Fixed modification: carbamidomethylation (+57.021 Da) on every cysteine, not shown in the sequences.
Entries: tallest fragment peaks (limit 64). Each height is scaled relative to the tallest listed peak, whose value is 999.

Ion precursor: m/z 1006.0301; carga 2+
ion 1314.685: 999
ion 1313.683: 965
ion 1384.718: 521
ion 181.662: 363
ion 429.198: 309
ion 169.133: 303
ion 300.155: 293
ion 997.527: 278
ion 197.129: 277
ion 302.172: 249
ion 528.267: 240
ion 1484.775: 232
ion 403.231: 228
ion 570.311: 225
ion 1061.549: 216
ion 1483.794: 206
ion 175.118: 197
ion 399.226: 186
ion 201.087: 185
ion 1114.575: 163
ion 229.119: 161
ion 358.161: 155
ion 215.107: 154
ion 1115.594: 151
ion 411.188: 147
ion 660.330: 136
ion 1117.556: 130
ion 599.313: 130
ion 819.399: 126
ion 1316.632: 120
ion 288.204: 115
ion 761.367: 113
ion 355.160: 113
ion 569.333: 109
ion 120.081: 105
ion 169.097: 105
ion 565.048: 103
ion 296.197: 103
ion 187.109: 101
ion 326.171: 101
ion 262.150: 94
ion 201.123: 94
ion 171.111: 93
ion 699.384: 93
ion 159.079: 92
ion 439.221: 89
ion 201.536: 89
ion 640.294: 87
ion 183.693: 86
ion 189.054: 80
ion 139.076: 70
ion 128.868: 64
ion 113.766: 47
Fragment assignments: y1 at 175.12, a2 at 201.12, b2 at 229.12, b3 at 300.16, internal-VAEV at 399.23, y3 at 403.23, b4-H2O at 411.19, b4 at 429.20, b5 at 528.27, y6 at 660.33, y10 at 1117.56, y12 at 1313.68, y12 13C at 1314.69, y13 at 1384.72, y14 at 1483.79
Possible identities:
1. EVAEVVAPVLGWTAADIDR (very strong, 99%)
Mods: none
Formula: C90H143N23O29
Error: +1.7 ppm
Cleavages seen: 10 of 18
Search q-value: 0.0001

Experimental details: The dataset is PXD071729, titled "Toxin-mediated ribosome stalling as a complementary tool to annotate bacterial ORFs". The sample material stems from Mycobacterium tuberculosis H37Rv. Cultures induced with anhydrotetracycline 36 h, labelled with azidohomoalanine 12 h; newly synthesized proteins captured on alkyne click-chemistry resin, on-column trypsin digestion; label-free LC-MS/MS on Orbitrap Eclipse. Peptides were generated by digestion with trypsin. Spectrometer: Orbitrap Eclipse.